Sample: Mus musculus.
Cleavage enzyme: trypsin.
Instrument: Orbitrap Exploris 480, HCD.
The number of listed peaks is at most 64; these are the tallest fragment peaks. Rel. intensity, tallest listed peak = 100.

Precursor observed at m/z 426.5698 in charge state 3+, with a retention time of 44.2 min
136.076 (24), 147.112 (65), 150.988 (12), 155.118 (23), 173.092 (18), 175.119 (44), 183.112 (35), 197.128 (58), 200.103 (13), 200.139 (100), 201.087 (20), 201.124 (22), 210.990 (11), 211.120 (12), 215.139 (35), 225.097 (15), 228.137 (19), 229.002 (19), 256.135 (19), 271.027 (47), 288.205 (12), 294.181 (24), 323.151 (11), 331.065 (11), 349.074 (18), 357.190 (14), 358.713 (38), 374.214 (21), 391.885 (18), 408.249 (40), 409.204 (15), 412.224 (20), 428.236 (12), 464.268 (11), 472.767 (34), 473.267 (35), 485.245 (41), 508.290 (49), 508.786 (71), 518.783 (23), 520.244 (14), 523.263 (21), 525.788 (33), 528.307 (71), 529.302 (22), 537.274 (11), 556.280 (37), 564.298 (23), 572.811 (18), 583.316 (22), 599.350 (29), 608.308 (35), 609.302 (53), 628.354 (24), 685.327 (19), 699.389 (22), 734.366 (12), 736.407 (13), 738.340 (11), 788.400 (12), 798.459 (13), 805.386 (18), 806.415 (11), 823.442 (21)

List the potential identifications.
NLGGISHAPNAVK
Conf.: 0.99

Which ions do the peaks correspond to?
200.139,a2
528.307,y5
147.112,y1
525.788,y11++
599.350,y6
823.442,y8
412.224,y8++
228.137,b2
736.407,y7
806.415,y8-NH3

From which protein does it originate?
Gamma-glutamyl hydrolase (Ggh, Q9Z0L8), residues 253 to 265.

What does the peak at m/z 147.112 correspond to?
m/z 147.112 represents y1, namely the last residue (K), charge 1+.

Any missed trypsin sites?
It has none.